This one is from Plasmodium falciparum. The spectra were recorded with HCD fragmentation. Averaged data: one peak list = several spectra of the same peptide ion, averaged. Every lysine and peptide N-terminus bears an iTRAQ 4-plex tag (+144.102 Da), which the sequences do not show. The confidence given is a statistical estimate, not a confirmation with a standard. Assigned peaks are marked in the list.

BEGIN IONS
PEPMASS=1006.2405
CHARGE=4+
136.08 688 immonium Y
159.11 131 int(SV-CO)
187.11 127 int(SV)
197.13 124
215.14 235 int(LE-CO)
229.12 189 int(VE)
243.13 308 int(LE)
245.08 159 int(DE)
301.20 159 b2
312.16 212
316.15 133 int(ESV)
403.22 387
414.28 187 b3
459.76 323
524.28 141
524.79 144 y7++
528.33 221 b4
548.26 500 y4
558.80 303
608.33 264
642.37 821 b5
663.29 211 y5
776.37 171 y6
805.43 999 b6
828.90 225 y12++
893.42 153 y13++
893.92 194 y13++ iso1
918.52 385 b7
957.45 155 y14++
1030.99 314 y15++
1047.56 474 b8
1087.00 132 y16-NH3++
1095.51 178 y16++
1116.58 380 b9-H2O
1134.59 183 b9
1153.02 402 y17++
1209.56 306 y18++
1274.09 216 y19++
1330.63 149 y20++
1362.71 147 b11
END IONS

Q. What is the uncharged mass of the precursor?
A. The m/z less the proton mass (1.00728), all multiplied by 4, is 4020.933 Da.

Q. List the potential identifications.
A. GVINNYLESVELEIDEFQEAMNEYKIDQMNR, probability 0.99

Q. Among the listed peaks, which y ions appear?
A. y4, y5, y6, y7, y12, y13, y14, y15, y16, y17, y18, y19 and y20.

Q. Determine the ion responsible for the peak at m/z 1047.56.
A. At m/z 1047.56: b8, corresponding to the first 8 residues (GVINNYLE), charge 1+.

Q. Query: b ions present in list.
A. b2, b3, b4, b5, b6, b7, b8, b9 and b11.